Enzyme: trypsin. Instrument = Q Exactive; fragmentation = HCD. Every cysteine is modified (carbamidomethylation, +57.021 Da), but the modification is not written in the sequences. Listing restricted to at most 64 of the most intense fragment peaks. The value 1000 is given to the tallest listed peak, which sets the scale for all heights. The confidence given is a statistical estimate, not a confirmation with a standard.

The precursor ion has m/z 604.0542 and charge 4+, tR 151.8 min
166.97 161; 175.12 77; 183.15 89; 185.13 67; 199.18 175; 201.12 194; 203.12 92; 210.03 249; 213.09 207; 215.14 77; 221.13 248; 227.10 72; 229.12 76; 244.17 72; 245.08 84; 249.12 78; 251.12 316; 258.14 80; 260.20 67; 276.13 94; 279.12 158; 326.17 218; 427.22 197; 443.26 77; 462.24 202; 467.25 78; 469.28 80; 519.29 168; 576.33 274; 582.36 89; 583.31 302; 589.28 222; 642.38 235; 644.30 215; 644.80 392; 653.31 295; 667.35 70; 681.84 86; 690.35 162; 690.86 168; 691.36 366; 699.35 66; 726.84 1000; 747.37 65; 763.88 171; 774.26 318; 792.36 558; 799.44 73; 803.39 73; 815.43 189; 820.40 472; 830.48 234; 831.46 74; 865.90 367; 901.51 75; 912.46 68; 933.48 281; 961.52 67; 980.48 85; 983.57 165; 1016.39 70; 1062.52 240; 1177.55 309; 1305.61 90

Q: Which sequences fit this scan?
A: KKPDITFMFQDEIEDCLRK (confidence 99%)

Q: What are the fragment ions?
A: int. DI-CO at 201.12, int. PD at 213.09, int. IT at 215.14, int. TF-CO at 221.13, int. DI at 229.12, int. DE at 245.08, int. TF at 249.12, int. FM-CO at 251.12, int. FQ at 276.13, int. FM at 279.12, int. PDI at 326.17, int. PDIT at 427.22, y7²⁺ at 467.25, b4 at 469.28, y4 at 576.33, b5 at 582.36, y9²⁺ at 589.28, y10-H2O²⁺ at 644.30, y10-NH3²⁺ at 644.80, y10²⁺ at 653.31, y5 at 691.36, y11²⁺ at 726.84, y12²⁺ at 792.36, y6 at 820.40, b7 at 830.48, y13²⁺ at 865.90, y7 at 933.48, b8 at 961.52, y8 at 1062.52, y9 at 1177.55, y10 at 1305.61

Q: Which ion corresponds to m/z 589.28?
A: Ion y9²⁺ is the peak at m/z 589.28: the last 9 residues (DEIEDCLRK), charge 2+.

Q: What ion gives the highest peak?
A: The peak at m/z 726.84 is y11²⁺: the last 11 residues (FQDEIEDCLRK), charge 2+.